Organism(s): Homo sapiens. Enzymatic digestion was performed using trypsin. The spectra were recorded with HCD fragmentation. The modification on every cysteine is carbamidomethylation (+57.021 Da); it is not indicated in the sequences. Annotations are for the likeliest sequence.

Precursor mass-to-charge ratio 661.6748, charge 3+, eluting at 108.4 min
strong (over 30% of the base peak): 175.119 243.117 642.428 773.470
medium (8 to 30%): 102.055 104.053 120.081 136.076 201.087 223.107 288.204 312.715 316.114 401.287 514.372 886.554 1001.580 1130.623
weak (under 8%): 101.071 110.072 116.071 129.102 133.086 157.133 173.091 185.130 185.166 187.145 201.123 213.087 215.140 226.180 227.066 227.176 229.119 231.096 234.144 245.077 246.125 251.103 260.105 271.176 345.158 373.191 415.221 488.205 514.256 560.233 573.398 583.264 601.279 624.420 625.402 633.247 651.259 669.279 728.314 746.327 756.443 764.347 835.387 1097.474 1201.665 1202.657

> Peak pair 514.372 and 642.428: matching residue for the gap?
The peaks are 128.056 apart, matching glutamine (Q) with residue mass 128.059.

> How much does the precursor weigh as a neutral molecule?
1982.003 Da, found by subtracting 1.00728 from the m/z and multiplying the difference by 3.

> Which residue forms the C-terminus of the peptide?
R = arginine.

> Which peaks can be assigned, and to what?
101.071  imm Q
102.055  imm E
104.053  imm M
136.076  imm Y
157.133  int LA-CO
173.091  int AE-CO
175.119  y(1)
185.130  int LA
187.145  int TL-CO
201.087  int AE
201.123  int DL-CO
213.087  int TE-H2O
215.140  int TL
223.107  a(2)
227.066  int ED-H2O
227.176  int LL
229.119  int DL
231.096  int TE
245.077  int ED
251.103  b(2)
260.105  int MQ
271.176  y(2)-NH3
288.204  y(2)
316.114  int AED
373.191  int LMQ
401.287  y(3)
415.221  int ETLA
514.372  y(4)
625.402  y(5)-NH3
642.428  y(5)
651.259  b(6)-H2O
669.279  b(6)
756.443  y(6)-NH3
764.347  b(7)-H2O
773.470  y(6)
835.387  b(8)-H2O
886.554  y(7)
1001.580  y(8)
1097.474  b(10)
1130.623  y(9)
1201.665  y(10)

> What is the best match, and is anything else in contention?
#1 YSSTETLAEDLMQLLIR [0.99]

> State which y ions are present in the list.
y1, y2, y3, y4, y5, y6, y7, y8, y9 and y10.

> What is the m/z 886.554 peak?
It is y(7) at m/z 886.554: the last 7 residues (LMQLLIR), charge 1+.